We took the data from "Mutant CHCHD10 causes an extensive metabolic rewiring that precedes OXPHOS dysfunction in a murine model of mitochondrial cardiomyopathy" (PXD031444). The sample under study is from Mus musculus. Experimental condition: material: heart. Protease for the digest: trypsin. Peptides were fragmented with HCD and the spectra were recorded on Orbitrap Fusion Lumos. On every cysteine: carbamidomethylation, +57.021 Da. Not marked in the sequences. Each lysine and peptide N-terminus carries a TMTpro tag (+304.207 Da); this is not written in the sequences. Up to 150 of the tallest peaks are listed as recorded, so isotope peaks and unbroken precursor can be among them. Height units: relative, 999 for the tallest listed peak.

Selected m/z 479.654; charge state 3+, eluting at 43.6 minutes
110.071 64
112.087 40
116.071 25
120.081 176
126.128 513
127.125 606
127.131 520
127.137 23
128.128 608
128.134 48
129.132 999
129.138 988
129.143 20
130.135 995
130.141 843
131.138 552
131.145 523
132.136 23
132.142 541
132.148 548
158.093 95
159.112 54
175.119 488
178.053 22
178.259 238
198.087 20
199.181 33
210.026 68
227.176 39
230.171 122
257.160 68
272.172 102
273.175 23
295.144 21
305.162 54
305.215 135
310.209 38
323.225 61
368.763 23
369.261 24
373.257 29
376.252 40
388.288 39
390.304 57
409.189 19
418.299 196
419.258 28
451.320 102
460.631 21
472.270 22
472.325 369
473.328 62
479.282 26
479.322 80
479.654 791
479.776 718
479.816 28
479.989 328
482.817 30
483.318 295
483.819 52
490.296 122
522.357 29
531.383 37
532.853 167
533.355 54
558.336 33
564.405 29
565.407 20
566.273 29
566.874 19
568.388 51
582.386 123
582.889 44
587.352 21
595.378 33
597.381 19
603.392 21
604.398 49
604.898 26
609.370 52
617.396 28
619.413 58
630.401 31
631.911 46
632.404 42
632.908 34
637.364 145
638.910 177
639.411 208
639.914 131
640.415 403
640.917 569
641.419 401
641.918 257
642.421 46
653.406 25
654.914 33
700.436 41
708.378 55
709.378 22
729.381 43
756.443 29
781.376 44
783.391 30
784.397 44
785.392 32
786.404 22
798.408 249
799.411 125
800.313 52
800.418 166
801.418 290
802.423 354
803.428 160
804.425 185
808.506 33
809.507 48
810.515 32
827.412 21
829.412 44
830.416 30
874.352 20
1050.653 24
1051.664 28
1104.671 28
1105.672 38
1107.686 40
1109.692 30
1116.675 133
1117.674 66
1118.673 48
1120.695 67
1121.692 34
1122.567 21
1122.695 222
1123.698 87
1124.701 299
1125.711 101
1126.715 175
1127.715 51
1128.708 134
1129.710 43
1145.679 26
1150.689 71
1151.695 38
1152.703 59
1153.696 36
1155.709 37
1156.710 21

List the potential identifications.
KLDVVVR - 0.98

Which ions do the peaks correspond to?
112.087 Imm-R-NH3 | 126.128 tag reporter | 127.125 tag reporter | 127.131 tag reporter | 127.137 tag reporter | 128.128 tag reporter | 128.134 tag reporter | 129.132 tag reporter | 129.138 tag reporter | 129.143 tag reporter | 130.135 tag reporter | 130.141 tag reporter | 131.138 tag reporter | 131.145 tag reporter | 132.136 tag reporter | 132.142 tag reporter | 132.148 tag reporter | 158.093 y1-NH3 | 175.119 y1 | 257.160 y2-NH3 | 305.215 whole tag | 369.261 b1^2+ | 373.257 y3 | 472.325 y4 | 473.328 y4 isotope | 479.654 precursor^3+ | 479.989 precursor^3+ isotope | 483.318 b3^2+ | 483.819 b3^2+ isotope | 532.853 b4^2+ | 533.355 b4^2+ isotope | 582.386 b5^2+ | 582.889 b5^2+ isotope | 587.352 y5 | 700.436 y6

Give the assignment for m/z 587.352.
The peak at m/z 587.352 is assigned to y5, which represents the last 5 residues (DVVVR), charge 1+.

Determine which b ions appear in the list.
b1, b3, b4 and b5.

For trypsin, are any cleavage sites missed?
Total missed: 1 (after K1).

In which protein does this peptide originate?
Neurabin-2 (Ppp1r9b, Q6R891), residues 182 to 188.